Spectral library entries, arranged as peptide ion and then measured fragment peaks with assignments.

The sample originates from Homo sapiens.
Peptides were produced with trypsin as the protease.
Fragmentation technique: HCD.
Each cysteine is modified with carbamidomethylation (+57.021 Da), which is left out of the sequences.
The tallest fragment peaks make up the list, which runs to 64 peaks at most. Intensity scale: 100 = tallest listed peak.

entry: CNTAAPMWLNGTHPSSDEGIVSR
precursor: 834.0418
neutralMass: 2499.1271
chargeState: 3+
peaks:
- 110.071	9 "immonium H"
- 133.043	16 "a1"
- 153.103	4
- 159.091	7 "immonium W"
- 175.118	5 "y1"
- 184.072	6
- 201.106	8 "PM-28 internal"
- 216.098	5 "NT internal"
- 229.100	11 "PM internal"
- 230.059	15
- 258.055	9 "b2-17"
- 262.152	3 "y2"
- 275.081	30 "b2"
- 341.092	4
- 358.119	21 "b3-18"
- 359.103	8 "b3-17"
- 361.220	4 "y3"
- 376.129	19 "b3"
- 384.133	4
- 402.142	8
- 411.151	3
- 412.131	4
- 415.180	15 "PMW internal"
- 429.155	12 "b4-18"
- 430.139	6 "b4-17"
- 447.166	7 "b4"
- 473.181	4
- 500.192	5 "b5-18"
- 501.174	5 "b5-17"
- 518.205	5 "b5"
- 523.759	5 "y10^2"
- 528.263	5 "PMWL internal"
- 531.327	8 "y5"
- 583.282	4 "y11-18^2"
- 592.283	5 "y11^2"
- 643.289	12
- 660.369	20 "y6"
- 671.323	10 "y13^2"
- 728.837	6
- 775.393	4 "y7"
- 783.344	5
- 785.377	10
- 862.428	4 "y8"
- 869.413	3 "y16-17^2"
- 878.420	21
- 910.423	8
- 920.405	5
- 938.420	12
- 943.936	9
- 949.453	9 "y9"
- 983.457	9 "y18-17^2"
- 992.464	58
- 1009.460	4
- 1027.989	14
- 1046.511	100 "y10"
- 1063.497	5
- 1114.023	4
- 1183.570	23 "y11"
- 1284.619	6 "y12"
- 1324.581	4
- 1341.637	21 "y13"
- 1456.663	20
- 1569.747	9
- 1755.851	5
END
Conf.: 90%